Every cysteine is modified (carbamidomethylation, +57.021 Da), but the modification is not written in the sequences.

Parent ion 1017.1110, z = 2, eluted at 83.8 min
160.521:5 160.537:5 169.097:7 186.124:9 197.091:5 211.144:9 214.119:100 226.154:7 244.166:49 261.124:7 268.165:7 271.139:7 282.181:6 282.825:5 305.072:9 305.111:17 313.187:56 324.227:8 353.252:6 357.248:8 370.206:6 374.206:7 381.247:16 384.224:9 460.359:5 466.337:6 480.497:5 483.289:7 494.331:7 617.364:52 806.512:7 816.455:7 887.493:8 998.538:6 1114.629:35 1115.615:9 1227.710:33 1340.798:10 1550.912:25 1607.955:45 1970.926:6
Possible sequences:
  VNVLGPLLLVQAAQPYLPK	0.99
PTMs: none
Molecular formula: C97H161N23O24
Error: -0.5 ppm
Explained intensity: 85%
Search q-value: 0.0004
Source protein: Ketoreductase domain-containing protein (SMACR_05535, A0A8S8ZXI2)
Location: 125-143
Species: Sordaria macrospora
Neutral mass: 2032.207 Da
Residues whose order the peaks leave open: V1-N2, P6-L7, V10-Q11, A13-Q14, P15-Y16, P18-K19
Assignments: 214.12 b2, 313.19 b3, 617.36 y5, 244.17 y2, 1607.96 y15, 1114.63 y10, 1227.71 y11, 1550.91 y14, 381.25 internal LGPL, 1340.80 y12, 186.12 a2, 384.22 internal NVLG, 211.14 internal PL, 887.49 y8, 324.23 internal PLL, 357.25 y3, 226.15 y2-H2O, 816.46 y7, 483.29 b5, 806.51 b8, 374.21 internal PYL, 268.17 internal LGP, 261.12 internal PY, 271.14 internal QAA, 998.54 y9-NH3, 370.21 internal VQAA, 197.09 b2-NH3

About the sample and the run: The biological material was derived from Sordaria macrospora. Sample conditions: genotype: wild type; medium: SWG medium. Digest: trypsin. The measurements used Q Exactive HF as the mass spectrometer and HCD for fragmentation.